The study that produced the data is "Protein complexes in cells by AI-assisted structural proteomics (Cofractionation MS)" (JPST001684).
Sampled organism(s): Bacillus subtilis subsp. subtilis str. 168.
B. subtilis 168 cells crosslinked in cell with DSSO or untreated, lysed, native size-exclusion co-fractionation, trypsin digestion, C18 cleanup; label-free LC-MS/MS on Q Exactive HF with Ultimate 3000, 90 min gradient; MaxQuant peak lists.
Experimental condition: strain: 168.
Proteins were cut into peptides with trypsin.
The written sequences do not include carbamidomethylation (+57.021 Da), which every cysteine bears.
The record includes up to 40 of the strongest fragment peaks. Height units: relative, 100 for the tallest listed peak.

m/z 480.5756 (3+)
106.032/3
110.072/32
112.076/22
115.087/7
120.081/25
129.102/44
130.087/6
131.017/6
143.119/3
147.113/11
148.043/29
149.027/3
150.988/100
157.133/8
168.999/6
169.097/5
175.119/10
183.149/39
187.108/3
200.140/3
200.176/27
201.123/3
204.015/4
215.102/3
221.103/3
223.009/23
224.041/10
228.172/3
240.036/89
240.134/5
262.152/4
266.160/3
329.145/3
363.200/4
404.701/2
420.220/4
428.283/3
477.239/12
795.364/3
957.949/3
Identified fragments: 120.081 [imm F]; 175.119 [y(1)]; 200.176 [a(2)]; 228.172 [b(2)]; 262.152 [y(2)]; 363.200 [y(3)]; 420.220 [y(4)]; 428.283 [b(4)]; 477.239 [y(5)]
Proposed sequence: KVTVFTDGDGGTSR
Certainty: 99%
Close rivals: none
Modified residues: none | Elemental formula: C60H98N18O23 | Theoretical neutral mass: 1438.7052 Da | Cleavages seen: 7 of 13 | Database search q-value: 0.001 | Neutral mass: 1438.705 Da | Order not shown by the fragments: K1-V2, T3-V4, F5-D9